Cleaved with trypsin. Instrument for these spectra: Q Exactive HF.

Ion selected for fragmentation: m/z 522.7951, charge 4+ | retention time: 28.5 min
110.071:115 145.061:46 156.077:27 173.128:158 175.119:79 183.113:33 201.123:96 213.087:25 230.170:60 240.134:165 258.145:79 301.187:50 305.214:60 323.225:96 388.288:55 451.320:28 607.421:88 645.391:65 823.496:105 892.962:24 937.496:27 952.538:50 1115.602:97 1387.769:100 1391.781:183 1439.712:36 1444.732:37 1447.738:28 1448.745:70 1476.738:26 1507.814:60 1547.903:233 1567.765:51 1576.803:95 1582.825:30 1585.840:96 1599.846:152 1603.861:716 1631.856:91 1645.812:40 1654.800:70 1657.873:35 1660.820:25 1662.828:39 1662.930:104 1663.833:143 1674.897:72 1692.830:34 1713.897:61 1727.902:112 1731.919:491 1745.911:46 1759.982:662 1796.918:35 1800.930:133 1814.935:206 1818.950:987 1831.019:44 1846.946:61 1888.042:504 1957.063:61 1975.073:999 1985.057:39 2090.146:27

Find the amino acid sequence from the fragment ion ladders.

Precursor (4+) at m/z 522.7951: neutral mass 2087.151 Da.

Stepping through the y ions from the C-terminus, beginning from water plus a proton (19.018):
y1 175.119: +156.101 = R
y2 607.421: +432.302 = K(+304.21)
y4 823.496: +216.075 = a gap that could be D + T, or E + S
y5 952.538: +129.042 = E
y6 1115.602: +163.064 = Y
y7 1547.903: +432.301 = K(+304.21)
y8 1662.930: +115.027 = D
y9 1759.982: +97.052 = P
y10 1831.019: +71.037 = A
y11 1888.042: +57.023 = G
y12 1975.073: +87.031 = S
From the last y ion to the whole peptide (MH+): 113.09 = L/I

b series, N-terminal end first, starting from the mass of a proton (1.007):
b2 201.123: +200.116 = a gap that could be L/I + S, or T + V
b3 258.145: +57.022 = G

That gives LSGAPDK(+304.21)YE[gap 216.075]K(+304.21)R; these steps do not settle the rest. Any L could be I.

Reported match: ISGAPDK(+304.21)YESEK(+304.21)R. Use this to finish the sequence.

- SE: calculated 216.075, observed 216.075
Whole peptide: calculated 2087.151 Da, measured 2087.151.

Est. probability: 0.99
Fragment annotation:
- internal SG, 145.061
- a2, 173.128
- y1, 175.119
- b2-H2O, 183.113
- b2, 201.123
- internal PD, 213.087
- b3-H2O, 240.134
- b3, 258.145
- whole tag, 305.214
- y2, 607.421
- internal PDK(+304.21), 645.391
- y4, 823.496
- internal PDK(+304.21)YE, 937.496
- y5, 952.538
- y6, 1115.602
- y7, 1547.903
- y8, 1662.930
- y9, 1759.982
- y10, 1831.019
- y11, 1888.042
- y12-H2O, 1957.063
- y12, 1975.073